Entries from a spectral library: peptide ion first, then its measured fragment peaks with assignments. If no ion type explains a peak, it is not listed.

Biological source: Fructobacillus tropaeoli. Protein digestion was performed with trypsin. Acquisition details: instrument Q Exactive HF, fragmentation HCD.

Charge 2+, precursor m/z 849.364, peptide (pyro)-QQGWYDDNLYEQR
84.04,43 (a1)
86.10,162 (L/I immonium)
101.07,32 (Q immonium)
136.08,166 (Y immonium)
159.09,999 (W immonium)
175.12,306 (y1)
212.10,36 (a2)
216.11,291 (int. GW-CO)
222.09,32 (b2-H2O)
240.10,156 (b2)
244.11,546 (int. GW)
286.15,48 (y2-NH3)
297.12,162 (b3)
303.18,469 (y2)
414.21,42 (y3-H2O)
432.22,416 (y3)
455.20,978 (a4)
458.19,41 (int. DDNL)
465.19,51 (b4-H2O)
466.17,67 (b4-NH3)
483.20,408 (b4)
595.28,290 (y4)
646.26,33 (b5)
How sure: 0.99